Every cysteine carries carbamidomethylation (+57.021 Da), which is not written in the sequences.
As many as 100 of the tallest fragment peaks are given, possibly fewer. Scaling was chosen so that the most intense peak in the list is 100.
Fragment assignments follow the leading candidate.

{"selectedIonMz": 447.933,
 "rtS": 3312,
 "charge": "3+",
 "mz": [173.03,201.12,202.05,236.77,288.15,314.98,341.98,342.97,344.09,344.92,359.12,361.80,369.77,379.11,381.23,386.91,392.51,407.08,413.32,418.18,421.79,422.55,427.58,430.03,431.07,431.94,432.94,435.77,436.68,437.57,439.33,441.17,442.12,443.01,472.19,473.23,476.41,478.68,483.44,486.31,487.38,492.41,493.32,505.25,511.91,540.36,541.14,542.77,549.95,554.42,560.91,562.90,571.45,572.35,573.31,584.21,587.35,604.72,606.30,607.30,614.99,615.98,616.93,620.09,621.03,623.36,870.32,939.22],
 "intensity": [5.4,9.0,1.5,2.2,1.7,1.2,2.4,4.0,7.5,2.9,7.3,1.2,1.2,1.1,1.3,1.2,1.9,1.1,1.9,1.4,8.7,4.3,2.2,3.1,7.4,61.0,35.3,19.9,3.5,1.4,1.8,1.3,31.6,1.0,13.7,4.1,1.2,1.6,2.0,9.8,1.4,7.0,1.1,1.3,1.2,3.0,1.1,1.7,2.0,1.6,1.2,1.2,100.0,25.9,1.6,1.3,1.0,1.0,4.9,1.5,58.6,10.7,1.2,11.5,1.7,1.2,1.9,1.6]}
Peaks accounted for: y3 (359.12) | y4 (472.19) | y4++ (236.77) | y7++ (421.79) | y8++ (486.31) | y11++ (614.99) | b2 (201.12) | b8++ (435.77) | b9++ (492.41) | a2 (173.03) | y5 or y10++ (571.45) | p-H2O+++ (442.12) | y4 13C (473.23)
Putative peptide: LSGLERDVLAIR (99%)
Formula: C58H104N18O18
Theoretical neutral mass: 1340.7776 Da
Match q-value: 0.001
Measured neutral mass: 1340.777 Da
Stretches of unproven order: G3-L4, R6-V8, A10-R12

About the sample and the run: Digestion protease: trypsin. Fragmentation method: CID. MS2 resolution: low (0.5 m/z tolerance).